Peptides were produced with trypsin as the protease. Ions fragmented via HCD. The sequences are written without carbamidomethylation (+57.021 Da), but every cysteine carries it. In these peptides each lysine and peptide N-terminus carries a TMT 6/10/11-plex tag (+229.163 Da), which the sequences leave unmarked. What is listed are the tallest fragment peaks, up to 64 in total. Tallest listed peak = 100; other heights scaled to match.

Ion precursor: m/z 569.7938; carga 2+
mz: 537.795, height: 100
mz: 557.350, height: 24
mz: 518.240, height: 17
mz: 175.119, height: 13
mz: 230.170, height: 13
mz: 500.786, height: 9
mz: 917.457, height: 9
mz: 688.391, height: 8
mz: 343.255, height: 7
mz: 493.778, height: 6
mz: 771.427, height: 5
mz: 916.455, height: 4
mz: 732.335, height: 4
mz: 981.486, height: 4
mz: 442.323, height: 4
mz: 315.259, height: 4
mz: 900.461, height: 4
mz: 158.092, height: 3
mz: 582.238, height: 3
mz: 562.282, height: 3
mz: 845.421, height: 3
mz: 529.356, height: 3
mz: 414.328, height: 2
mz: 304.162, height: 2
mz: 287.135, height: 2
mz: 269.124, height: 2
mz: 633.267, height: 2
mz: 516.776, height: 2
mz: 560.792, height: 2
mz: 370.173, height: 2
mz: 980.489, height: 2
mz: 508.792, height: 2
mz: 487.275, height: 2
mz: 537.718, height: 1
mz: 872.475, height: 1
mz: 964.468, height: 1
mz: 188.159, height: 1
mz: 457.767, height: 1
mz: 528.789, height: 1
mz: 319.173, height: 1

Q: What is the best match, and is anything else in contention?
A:
- LVDMM(ox)ER (95%)
- LVDM(ox)MER (5%)
The fragments leave the site open.

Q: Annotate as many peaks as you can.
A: 158.092 y1-17; 175.119 y1; 230.170 cleaved tag; 287.135 y2-17; 304.162 y2; 315.259 a1; 343.255 b1; 414.328 a2; 442.323 b2; 518.240 y4-64; 529.356 a3; 537.795 precursor-64^2; 557.350 b3; 560.792 precursor-18^2; 582.238 y4; 633.267 y5-64; 688.391 b4; 732.335 y6-64; 771.427 b5-64; 964.468 b6

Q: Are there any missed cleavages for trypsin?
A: The peptide contains none.